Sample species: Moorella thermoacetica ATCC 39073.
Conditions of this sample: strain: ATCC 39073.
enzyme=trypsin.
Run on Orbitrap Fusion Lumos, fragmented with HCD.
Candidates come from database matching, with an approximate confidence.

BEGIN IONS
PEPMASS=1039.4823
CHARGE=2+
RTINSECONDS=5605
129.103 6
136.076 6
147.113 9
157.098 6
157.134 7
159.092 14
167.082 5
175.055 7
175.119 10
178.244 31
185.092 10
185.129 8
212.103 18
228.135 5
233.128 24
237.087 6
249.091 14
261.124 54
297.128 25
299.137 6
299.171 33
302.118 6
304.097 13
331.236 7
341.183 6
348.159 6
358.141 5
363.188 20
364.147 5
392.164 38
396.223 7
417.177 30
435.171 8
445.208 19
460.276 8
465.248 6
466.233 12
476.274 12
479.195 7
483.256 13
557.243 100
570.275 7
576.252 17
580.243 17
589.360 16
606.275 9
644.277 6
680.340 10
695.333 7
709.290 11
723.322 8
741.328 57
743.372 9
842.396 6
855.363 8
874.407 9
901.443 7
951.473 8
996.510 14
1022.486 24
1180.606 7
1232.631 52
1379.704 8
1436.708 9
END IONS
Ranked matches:
1. M(+15.99)TWEGYNYEDAILISEK - likely, 75%
Peak identities: 147.113 y1 | 363.188 y3 | 476.274 y4 | 589.360 y5 | 1180.606 y10 | 249.091 b2 | 435.171 b3 | 129.103 y1-H2O | 185.092 b2-CH4SO | 136.076 immonium Y | 159.092 immonium W